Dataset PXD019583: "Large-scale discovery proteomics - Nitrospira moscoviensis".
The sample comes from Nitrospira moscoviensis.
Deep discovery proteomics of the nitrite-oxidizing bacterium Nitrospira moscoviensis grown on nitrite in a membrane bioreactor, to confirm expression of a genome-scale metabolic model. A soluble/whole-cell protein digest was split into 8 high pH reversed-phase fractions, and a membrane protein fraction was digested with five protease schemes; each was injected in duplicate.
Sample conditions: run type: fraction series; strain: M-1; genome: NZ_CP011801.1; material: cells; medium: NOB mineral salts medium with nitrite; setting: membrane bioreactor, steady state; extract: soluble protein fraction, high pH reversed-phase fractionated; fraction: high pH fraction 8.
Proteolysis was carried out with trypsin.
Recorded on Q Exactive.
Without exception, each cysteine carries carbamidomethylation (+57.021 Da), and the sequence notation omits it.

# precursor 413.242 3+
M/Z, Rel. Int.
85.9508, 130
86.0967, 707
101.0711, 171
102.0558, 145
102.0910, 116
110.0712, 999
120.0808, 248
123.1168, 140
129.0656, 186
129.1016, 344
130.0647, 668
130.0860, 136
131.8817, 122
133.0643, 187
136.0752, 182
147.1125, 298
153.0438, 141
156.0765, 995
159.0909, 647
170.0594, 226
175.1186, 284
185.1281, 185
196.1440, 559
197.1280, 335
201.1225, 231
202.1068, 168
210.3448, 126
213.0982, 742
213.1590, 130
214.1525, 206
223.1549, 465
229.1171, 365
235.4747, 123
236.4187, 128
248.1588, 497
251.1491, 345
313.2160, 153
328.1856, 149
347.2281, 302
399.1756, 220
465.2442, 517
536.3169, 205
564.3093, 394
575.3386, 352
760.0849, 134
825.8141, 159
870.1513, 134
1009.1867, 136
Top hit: HIVDVVVEVTK
Confidence in the match: very high, 99%
PTMs: none
Intensity explained: 40%
Bond coverage: 7 of 10
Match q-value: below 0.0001
Stretches of unproven order: H1-I2, V3-D4, V7-E8
Marked peaks: 86.0967: imm(L/I) | 102.0558: imm(E) | 110.0712: imm(H) | 129.1016: y1-H2O | 130.0860: y1-NH3 | 147.1125: y1 | 223.1549: a2 | 248.1588: y2 | 251.1491: b2 | 328.1856: internal IVD | 347.2281: y3 | 465.2442: b4 | 536.3169: a5 | 564.3093: b5 | 575.3386: y5